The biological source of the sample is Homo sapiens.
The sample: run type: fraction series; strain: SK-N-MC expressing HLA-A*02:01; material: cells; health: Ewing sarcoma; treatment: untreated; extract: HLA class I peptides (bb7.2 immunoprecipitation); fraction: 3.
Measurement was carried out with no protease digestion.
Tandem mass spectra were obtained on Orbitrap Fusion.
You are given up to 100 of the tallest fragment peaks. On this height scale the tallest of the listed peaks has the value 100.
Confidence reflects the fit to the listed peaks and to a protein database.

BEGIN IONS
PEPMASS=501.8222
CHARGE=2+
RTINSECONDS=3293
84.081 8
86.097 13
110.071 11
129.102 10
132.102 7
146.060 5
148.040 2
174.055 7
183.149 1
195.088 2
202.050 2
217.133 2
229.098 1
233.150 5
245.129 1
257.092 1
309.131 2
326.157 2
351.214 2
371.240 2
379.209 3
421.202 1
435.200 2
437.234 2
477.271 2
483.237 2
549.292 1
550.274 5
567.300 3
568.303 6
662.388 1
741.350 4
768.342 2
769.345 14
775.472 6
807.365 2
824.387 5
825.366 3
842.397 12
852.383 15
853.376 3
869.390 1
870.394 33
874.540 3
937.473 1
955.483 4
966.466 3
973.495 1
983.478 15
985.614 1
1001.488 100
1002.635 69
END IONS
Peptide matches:
* KVLGKPFTL | 0.90
Elemental formula: C49H83N11O11; Bond coverage: 6 of 8; From protein: Zinc finger protein 510 (ZNF510, Q9Y2H8); Residues: 154-162; Species: Homo sapiens
Peak labels: immonium K-NH3 84.081, immonium L/I 86.097, y1+ 132.102, y2+ 233.150, y4+ 477.271, y6+ 662.388, y7+ 775.472, y8+ 874.540, prec+ 1002.635